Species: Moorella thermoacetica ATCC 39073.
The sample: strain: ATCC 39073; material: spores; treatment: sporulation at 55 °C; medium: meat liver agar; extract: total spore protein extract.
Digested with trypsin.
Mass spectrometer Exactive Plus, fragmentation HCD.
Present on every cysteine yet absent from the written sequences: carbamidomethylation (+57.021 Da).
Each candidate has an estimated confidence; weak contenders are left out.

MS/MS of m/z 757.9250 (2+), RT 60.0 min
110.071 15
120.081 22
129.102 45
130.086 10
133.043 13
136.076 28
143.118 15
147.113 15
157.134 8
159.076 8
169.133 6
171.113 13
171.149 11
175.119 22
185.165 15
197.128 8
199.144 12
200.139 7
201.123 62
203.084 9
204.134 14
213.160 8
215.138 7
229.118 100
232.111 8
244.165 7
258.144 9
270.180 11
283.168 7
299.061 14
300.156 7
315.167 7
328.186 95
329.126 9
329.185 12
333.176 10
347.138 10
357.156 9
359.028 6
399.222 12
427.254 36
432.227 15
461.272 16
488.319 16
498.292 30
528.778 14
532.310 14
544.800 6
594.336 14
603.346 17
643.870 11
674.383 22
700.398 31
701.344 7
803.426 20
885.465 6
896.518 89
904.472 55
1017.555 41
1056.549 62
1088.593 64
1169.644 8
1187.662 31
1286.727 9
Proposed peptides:
#1 DIVVALTEAAAKEGK, probability 99%
Modifications: none; Formula: C66H115N17O23; Theoretical neutral mass: 1513.8352 Da; Matched intensity: 66%; Cleavages seen: 13 of 14; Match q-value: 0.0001; Order not fixed by the main ion series: D1-I2
Fragment matches: y(1)-H2O at 129.10 | y(1)-NH3 at 130.09 | int(VA-CO) at 143.12 | y(1) at 147.11 | int(VA) at 171.11 | int(VV-CO) at 171.15 | int(IV-CO) at 185.17 | int(LT-H2O) at 197.13 | int(VV) at 199.14 | int(AK) at 200.14 | a(2) at 201.12 | y(2) at 204.13 | int(IV) at 213.16 | int(LT) at 215.14 | b(2) at 229.12 | int(KE) at 258.14 | int(VVA) at 270.18 | y(3)-H2O at 315.17 | b(3) at 328.19 | y(7)-NH3++ at 329.19 | y(3) at 333.18 | b(4) at 427.25 | y(4) at 461.27 | b(5) at 498.29 | y(5) at 532.31 | y(11)++ at 544.80 | y(12)++ at 594.34 | y(6) at 603.35 | y(13)++ at 643.87 | y(7) at 674.38 | y(8) at 803.43 | y(9) at 904.47 | y(10) at 1017.56 | y(11) at 1088.59 | y(12)-H2O at 1169.64 | y(12) at 1187.66 | y(13) at 1286.73
Probably mixed in: MASGICPVPDLLSR, 2+, precursor 758.39. Ions: y(1) at 175.12 | b(2) at 203.08 | b(4) at 347.14 | y(4) at 488.32 | y(6) at 700.40 | y(8) at 896.52 | y(9) at 1056.55